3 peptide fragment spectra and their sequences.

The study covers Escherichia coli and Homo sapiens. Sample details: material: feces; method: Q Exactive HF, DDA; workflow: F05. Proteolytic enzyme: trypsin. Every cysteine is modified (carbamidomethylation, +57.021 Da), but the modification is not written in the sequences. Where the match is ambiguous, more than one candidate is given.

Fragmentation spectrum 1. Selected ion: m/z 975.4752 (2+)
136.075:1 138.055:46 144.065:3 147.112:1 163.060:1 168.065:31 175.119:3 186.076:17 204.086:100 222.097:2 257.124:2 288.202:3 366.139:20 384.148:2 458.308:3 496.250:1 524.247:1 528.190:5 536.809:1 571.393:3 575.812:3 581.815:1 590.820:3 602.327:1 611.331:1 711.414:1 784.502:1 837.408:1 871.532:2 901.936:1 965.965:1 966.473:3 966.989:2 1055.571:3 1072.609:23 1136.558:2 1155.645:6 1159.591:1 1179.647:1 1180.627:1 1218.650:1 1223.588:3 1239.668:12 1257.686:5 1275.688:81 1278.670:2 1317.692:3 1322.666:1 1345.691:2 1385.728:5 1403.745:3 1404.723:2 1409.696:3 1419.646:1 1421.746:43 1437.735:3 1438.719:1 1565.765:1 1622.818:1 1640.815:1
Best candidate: N(HexNAc2Hex2Fuc1)SSNVLGIIR selected as M+1
ID confidence: high, 90%
Molecular formula: C79H137N17O39; Calculated mass: 1947.9260 Da; Cleavages seen: 6 of 9; Organism: Homo sapiens
Annotated peaks: HexNAc fragment oxonium at 138.055, HexNAc fragment oxonium at 144.065, HexNAc-2H2O oxonium at 168.065, y1 at 175.119, HexNAc-H2O oxonium at 186.076, HexNAc oxonium at 204.086, y2 at 288.202, HexHexNAc oxonium at 366.139, y4 at 458.308, Hex2HexNAc oxonium at 528.190, Y0^2 at 536.809, y5 at 571.393, y7 at 784.502, y8 at 871.532, Y4^2 at 901.936, Y0 at 1072.609, Y1 at 1275.688, Y1+Fuc at 1421.746, Y3 at 1640.815

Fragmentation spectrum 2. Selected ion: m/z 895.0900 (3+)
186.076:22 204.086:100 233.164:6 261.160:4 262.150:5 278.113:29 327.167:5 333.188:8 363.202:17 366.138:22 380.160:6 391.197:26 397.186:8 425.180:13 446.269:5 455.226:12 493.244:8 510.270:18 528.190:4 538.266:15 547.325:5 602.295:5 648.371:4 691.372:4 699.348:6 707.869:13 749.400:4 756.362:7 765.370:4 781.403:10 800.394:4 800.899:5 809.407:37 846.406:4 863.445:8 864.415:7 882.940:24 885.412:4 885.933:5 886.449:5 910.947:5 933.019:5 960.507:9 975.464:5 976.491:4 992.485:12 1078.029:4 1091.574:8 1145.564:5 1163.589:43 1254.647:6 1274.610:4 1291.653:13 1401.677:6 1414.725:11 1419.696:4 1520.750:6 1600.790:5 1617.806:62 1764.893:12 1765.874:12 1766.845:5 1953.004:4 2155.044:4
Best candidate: GGYIFPTQQPN(HexNAc2Hex2)TTTLASR selected as M+1
ID confidence: high, 90%
Molecular formula: C114H180N26O48; Calculated mass: 2681.2443 Da; Cleavages seen: 11 of 17; Organism: Homo sapiens
Annotated peaks: HexNAc-H2O oxonium at 186.076, HexNAc oxonium at 204.086, IF-CO internal at 233.164, IF internal at 261.160, y2 at 262.150, b3 at 278.113, PTQ internal at 327.167, y3 at 333.188, a4 at 363.202, HexHexNAc oxonium at 366.138, b4 at 391.197, y4 at 446.269, PTQQ internal at 455.226, a5 at 510.270, Hex2HexNAc oxonium at 528.190, b5 at 538.266, y5 at 547.325, y6 at 648.371, y13-NH3^2 at 699.348, y13^2 at 707.869, y14^2 at 781.403, b8-H2O at 846.406, y8 at 863.445, b8 at 864.415, y16-NH3^2 at 910.947, y9 at 960.507, b9-NH3 at 975.464, Y0^2 at 976.491, b9 at 992.485, Y1^2 at 1078.029, y13 at 1414.725, Y1 at 2155.044

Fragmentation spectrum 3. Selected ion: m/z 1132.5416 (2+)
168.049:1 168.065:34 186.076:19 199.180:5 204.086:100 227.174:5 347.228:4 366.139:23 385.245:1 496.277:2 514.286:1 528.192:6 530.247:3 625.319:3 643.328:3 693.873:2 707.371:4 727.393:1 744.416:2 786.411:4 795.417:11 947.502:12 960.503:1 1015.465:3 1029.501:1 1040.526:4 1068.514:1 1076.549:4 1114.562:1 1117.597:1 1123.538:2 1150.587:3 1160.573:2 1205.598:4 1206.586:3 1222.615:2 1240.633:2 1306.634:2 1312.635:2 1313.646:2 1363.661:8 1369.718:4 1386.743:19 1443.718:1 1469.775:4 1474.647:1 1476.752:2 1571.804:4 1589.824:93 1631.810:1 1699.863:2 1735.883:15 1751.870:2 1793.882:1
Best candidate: ILGTEEPSN(HexNAc2Hex2Fuc1)VTVK selected as M+1
ID confidence: high, 90%
Molecular formula: C94H159N17O46; Calculated mass: 2262.0625 Da; Cleavages seen: 6 of 12; Organism: Homo sapiens
Annotated peaks: HexNAc-2H2O oxonium at 168.065, HexNAc-H2O oxonium at 186.076, a2 at 199.180, HexNAc oxonium at 204.086, b2 at 227.174, y3 at 347.228, HexHexNAc oxonium at 366.139, b4 at 385.245, b5-H2O at 496.277, b5 at 514.286, Hex2HexNAc oxonium at 528.192, b6-H2O at 625.319, b6 at 643.328, Y0^2 at 693.873, y7-NH3 at 727.393, y7 at 744.416, Y1^2 at 795.417, b10 at 1040.526, y11 at 1160.573, b12-H2O at 1222.615, b12 at 1240.633, Y0 at 1386.743, Y1 at 1589.824, Y1+Fuc at 1735.883